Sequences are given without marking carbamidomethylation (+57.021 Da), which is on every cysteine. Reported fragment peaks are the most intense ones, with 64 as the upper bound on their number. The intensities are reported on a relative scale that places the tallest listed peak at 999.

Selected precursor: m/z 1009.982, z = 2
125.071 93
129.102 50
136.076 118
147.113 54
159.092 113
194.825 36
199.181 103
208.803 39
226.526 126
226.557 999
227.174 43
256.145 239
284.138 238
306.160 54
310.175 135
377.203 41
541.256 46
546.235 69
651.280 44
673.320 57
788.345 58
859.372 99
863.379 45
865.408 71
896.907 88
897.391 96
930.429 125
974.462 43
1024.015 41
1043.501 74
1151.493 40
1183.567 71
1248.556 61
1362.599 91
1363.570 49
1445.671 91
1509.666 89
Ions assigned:
mz,ion
147.11,y1
310.18,y2
673.32,y5
788.35,y6
859.37,y7
930.43,y8
1043.50,y9
1362.60,y12
1509.67,y13
896.91,y15^2
227.17,b2
129.10,y1-H2O
1183.57,y11-CH4SO
199.18,a2
546.24,internal-PWFD
136.08,imm(Y)
159.09,imm(W)
Assignment: LLPWFDGM[+15.9949]LAADEAYYK, probability 99%
Elemental formula: C96H135N19O27S; Monoisotopic mass: 2017.9496 Da; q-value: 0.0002

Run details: Sample: Fomitopsis pinicola. Shotgun proteomics compared the brown-rot fungus Fomitopsis pinicola grown in solid-state culture on pine wood under normoxia (air) and anoxia (nitrogen). The aim was to characterise the molecular changes, including wood-degrading enzymes, induced by each atmosphere. Digest: trypsin. MS/MS acquired on Orbitrap Exploris 480.